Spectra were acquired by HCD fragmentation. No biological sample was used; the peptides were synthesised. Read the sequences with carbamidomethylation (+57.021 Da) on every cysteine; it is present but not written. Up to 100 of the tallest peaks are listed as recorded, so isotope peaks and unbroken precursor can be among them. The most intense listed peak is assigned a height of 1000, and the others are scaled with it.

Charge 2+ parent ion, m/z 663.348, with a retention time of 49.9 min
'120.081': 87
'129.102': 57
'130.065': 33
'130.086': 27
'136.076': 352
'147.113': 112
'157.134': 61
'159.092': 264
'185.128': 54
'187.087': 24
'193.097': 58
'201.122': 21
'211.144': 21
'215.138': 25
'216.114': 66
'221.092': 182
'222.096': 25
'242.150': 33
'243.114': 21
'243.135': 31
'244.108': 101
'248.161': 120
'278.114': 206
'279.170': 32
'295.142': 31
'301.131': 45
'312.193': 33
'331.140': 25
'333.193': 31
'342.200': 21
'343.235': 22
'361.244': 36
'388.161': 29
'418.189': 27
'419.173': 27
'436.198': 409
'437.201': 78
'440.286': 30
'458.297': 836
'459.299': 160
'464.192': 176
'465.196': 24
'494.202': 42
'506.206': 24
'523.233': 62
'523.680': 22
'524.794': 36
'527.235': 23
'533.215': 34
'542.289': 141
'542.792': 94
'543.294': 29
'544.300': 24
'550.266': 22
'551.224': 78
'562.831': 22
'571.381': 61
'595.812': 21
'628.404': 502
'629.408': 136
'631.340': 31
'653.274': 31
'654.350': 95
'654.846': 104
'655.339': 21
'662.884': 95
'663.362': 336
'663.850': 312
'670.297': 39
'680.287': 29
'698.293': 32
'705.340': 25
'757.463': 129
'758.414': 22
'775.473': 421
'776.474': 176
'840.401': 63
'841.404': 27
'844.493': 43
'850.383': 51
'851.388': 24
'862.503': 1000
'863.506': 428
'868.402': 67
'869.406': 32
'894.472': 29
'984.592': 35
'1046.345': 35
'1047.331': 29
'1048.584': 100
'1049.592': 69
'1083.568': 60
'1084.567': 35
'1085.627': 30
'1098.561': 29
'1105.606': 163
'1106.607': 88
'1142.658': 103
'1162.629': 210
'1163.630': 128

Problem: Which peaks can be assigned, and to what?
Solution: 147.11 = y1, 248.16 = y2, 361.24 = y3, 458.30 = y4, 571.38 = y5, 628.40 = y6, 775.47 = y7, 862.50 = y8, 1048.58 = y9, 524.79 = y9^2, 1105.61 = y10, 1162.63 = y11, 221.09 = b2, 278.11 = b3, 464.19 = b4, 551.22 = b5, 698.29 = b6, 868.40 = b8, 129.10 = y1-H2O, 130.09 = y1-NH3, 343.24 = y3-H2O, 440.29 = y4-H2O, 757.46 = y7-H2O, 844.49 = y8-H2O, 533.22 = b5-H2O, 680.29 = b6-H2O, 850.38 = b8-H2O, 193.10 = a2, 436.20 = a4, 523.23 = a5, 670.30 = a6, 840.40 = a8, 654.35 = precursor-H2O^2, 211.14 = int LP, 215.14 = int LT, 216.11 = int GW-CO, 244.11 = int GW, 301.13 = int GGW, 312.19 = int PLT, 331.14 = int GWS, 388.16 = int GGWS, 120.08 = imm(F), 136.08 = imm(Y), 159.09 = imm(W), 222.10 = b2 isotope, 437.20 = a4 isotope, 459.30 = y4 isotope, 465.20 = b4 isotope, 629.41 = y6 isotope, 654.85 = precursor-H2O^2 isotope, 776.47 = y7 isotope, 841.40 = a8 isotope, 851.39 = b8-H2O isotope, 863.51 = y8 isotope, 869.41 = b8 isotope, 1049.59 = y9 isotope, 1106.61 = y10 isotope, 1163.63 = y11 isotope

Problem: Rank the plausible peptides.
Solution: YGGWSFGLPLTK (near certain, 99%)

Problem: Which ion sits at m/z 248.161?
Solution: m/z 248.161 is identified as y2, representing the last 2 residues (TK), charge 1+.

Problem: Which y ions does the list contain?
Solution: y1, y2, y3, y4, y5, y6, y7, y8, y9, y10 and y11.

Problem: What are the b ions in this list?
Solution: b2, b3, b4, b5, b6 and b8.